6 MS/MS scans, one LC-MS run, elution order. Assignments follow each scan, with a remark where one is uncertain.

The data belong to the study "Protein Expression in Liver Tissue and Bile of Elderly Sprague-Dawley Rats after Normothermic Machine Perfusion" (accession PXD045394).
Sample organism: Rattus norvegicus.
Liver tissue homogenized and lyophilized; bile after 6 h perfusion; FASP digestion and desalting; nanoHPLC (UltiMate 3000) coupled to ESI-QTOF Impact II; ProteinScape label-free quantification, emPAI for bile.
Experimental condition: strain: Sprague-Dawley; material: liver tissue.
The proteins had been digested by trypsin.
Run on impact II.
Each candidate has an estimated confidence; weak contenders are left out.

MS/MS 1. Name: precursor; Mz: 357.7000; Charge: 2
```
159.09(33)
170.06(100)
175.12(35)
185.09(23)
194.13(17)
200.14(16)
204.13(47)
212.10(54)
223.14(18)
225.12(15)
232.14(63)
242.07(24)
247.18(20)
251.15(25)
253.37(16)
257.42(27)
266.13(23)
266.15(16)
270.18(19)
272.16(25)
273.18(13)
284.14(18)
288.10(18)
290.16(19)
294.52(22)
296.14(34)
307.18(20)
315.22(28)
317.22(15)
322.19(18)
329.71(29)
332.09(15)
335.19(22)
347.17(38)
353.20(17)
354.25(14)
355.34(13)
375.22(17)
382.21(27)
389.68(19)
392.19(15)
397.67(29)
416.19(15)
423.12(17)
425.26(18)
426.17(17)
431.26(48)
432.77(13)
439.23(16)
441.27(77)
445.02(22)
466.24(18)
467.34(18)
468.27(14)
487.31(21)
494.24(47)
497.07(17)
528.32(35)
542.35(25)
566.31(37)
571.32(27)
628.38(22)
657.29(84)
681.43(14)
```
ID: WPGGLGK
Assignment confidence: 45%
Next best: something else - 55%
Measured neutral mass: 713.385 Da
Interpreted peaks:
  159.09 immonium W
  204.13 y_2
  266.13 b_2-H2O
  284.14 b_2
  317.22 y_3
  431.26 y_5
  528.32 y_6

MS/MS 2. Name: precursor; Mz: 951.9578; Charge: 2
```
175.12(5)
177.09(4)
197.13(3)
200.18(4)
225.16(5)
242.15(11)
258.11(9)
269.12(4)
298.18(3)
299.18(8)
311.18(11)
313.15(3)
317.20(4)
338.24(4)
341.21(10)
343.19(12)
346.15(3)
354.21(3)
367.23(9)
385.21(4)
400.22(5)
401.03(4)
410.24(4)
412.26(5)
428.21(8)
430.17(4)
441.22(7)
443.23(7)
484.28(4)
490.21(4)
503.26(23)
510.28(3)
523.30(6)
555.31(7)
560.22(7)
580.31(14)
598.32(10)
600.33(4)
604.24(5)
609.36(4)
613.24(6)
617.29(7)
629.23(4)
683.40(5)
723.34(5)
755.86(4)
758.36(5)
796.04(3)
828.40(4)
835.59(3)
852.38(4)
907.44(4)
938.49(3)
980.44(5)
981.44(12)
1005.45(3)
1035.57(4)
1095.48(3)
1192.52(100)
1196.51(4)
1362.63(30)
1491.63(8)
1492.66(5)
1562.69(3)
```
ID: LGVAAEGIPDQYADGEAAR
Assignment confidence: 99%
Modified residues: none | Elemental formula: C81H127N23O30 | Theoretical neutral mass: 1901.9119 Da | Measured neutral mass: 1901.901 Da | Specificity: one end was not made by the enzyme
Interpreted peaks:
  175.12 y_1
  242.15 int. VAA
  258.11 int. AEG
  341.21 b_4
  412.26 b_5
  503.26 y_5
  523.30 b_6-H2O
  580.31 b_7-H2O
  598.32 b_7
  852.38 y_8
  980.44 y_9
  1095.48 y_10
  1192.52 y_11
  1362.63 y_13
  1562.69 y_15

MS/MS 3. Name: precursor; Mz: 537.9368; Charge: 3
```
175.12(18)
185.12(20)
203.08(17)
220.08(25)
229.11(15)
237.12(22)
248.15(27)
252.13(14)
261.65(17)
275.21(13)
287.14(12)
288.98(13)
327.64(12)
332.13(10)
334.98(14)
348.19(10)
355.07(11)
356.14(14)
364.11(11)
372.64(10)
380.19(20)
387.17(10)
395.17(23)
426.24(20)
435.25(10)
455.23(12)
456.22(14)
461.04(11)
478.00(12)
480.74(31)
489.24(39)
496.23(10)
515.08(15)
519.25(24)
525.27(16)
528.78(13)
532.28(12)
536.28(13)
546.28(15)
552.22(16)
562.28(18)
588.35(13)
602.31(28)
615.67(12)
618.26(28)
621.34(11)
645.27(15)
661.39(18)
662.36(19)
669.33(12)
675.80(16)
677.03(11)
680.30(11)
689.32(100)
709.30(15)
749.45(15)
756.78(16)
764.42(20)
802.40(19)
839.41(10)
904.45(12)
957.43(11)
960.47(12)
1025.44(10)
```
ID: GDLLFYTIAEGQER
Assignment confidence: 85%
Next best: something else - 15%
Modified residues: none | Elemental formula: C72H110N18O24 | Theoretical neutral mass: 1610.7940 Da | Measured neutral mass: 1610.789 Da | Specificity: one end was not made by the enzyme
Interpreted peaks:
  175.12 y_1
  489.24 y_4
  546.28 b_5
  689.32 y_6
  802.40 y_7

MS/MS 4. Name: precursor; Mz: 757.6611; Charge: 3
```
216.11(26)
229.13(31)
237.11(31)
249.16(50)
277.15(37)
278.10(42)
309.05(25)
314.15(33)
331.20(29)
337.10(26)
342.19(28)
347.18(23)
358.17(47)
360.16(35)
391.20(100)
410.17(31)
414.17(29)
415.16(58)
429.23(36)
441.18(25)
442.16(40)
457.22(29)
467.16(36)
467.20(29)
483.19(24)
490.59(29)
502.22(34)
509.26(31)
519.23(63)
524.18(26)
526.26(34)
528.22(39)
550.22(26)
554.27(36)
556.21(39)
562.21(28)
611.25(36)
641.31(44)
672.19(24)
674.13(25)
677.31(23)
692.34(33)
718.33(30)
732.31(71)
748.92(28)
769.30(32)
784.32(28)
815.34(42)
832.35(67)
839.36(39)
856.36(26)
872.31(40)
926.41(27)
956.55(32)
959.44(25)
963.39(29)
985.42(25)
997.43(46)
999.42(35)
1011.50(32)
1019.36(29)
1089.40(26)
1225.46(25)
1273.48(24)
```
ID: YINYYDMNAANVGWNGSTFA
Assignment confidence: 85%
Next best: something else - 15%
Modified residues: none | Elemental formula: C103H139N25O32S | Theoretical neutral mass: 2269.9739 Da | Measured neutral mass: 2269.961 Da | Specificity: one end was not made by the enzyme
Interpreted peaks:
  249.16 a_2
  391.20 b_3
  554.27 b_4
  832.35 b_6
  839.36 y_8
  963.39 b_7

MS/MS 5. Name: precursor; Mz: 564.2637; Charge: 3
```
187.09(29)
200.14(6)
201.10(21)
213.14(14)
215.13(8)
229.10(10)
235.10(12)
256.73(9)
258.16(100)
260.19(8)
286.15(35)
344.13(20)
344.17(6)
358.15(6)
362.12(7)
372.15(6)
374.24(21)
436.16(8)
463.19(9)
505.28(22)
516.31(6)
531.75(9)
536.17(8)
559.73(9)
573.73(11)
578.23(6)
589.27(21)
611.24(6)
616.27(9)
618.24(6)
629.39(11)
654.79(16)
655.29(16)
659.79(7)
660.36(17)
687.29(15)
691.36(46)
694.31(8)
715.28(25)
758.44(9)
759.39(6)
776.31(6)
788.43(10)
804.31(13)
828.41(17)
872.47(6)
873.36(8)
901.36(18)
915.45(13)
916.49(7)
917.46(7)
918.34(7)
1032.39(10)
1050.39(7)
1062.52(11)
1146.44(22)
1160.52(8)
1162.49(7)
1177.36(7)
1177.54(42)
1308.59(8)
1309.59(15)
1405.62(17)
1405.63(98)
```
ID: VWPMDFSHWMNIK
Assignment confidence: 99%
Modified residues: none | Elemental formula: C80H111N19O18S2 | Theoretical neutral mass: 1689.7796 Da | Measured neutral mass: 1689.769 Da | Specificity: one end was not made by the enzyme
Interpreted peaks:
  229.10 int. PM
  258.16 a_2
  286.15 b_2
  374.24 y_3
  505.28 y_4
  531.75 y_8(2+)
  578.23 int. PMDFS
  589.27 y_9(2+)
  654.79 y_10(2+)
  655.29 y_10(2+)+i
  691.36 y_5
  694.31 y_11-H2O(2+)
  828.41 y_6
  915.45 y_7
  1062.52 y_8
  1160.52 y_9-NH3
  1177.54 y_9
  1308.59 y_10
  1405.63 y_11

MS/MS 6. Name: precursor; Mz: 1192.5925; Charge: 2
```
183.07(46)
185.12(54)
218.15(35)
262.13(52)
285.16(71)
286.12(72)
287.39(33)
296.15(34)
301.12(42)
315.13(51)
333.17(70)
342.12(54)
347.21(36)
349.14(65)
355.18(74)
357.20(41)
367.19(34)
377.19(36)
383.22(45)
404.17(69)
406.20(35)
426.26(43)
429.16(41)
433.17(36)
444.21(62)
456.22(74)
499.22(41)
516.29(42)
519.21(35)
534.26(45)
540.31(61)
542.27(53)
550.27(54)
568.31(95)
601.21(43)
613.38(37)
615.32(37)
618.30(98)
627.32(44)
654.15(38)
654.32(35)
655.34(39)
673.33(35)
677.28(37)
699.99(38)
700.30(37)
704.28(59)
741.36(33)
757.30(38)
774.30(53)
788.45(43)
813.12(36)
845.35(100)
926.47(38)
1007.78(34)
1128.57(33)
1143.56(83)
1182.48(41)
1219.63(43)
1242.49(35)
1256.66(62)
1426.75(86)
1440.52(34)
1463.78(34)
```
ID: N[+0.9840]SGMPSGAAAIAVLPVTLDTPMNR
Assignment confidence: 55%
Next best: something else - 45%
Measured neutral mass: 2383.170 Da
Interpreted peaks:
  618.30 y_5
  774.30 b_9
  845.35 b_10
  1143.56 y_10
  1256.66 y_11
  1426.75 y_13